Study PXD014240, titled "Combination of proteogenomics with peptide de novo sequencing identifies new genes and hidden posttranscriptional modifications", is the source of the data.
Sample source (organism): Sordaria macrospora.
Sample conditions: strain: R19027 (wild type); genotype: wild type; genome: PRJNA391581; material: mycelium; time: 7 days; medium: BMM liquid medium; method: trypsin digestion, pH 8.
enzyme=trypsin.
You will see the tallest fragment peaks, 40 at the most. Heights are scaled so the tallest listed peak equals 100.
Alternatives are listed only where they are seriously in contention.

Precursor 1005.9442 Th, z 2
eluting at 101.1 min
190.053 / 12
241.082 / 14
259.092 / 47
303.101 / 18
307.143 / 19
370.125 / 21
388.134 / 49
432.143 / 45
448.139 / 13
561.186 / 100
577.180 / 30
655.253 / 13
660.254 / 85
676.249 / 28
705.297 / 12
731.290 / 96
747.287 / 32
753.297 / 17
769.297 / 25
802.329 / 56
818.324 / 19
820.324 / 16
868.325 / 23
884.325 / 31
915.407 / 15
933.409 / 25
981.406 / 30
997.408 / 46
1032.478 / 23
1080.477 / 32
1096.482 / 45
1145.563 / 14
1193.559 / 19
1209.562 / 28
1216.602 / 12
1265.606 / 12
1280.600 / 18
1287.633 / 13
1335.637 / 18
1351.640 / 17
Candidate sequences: {"[Acetyl]-MEEEVAALVIDNGSGM[Oxidation]C[Carbamidomethyl]K": "very strong, 99%"}
Mods: acetylation on the N-terminus, oxidation on M16 and carbamidomethylation on C17 | Explained intensity: 76% | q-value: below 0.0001 | Protein: Actin (SMACR_04416, A0A8S8ZT67) | Order taken from the database: M1-E2, G13-M16, C17-K18
Peak assignments: 241.082 is int. EE-H2O; 259.092 is int. EE; 303.101 is b2; 307.143 is y2; 370.125 is int. EEE-H2O; 388.134 is int. EEE; 432.143 is b3; 561.186 is b4; 655.253 is y6; 660.254 is b5; 705.297 is y7-CH4SO; 731.290 is b6; 769.297 is y7; 802.329 is b7; 820.324 is y8-CH4SO; 884.325 is y8; 915.407 is b8; 933.409 is y9-CH4SO; 997.408 is y9; 1032.478 is y10-CH4SO; 1096.482 is y10; 1145.563 is y11-CH4SO; 1209.562 is y11; 1216.602 is y12-CH4SO; 1280.600 is y12; 1287.633 is y13-CH4SO; 1351.640 is y13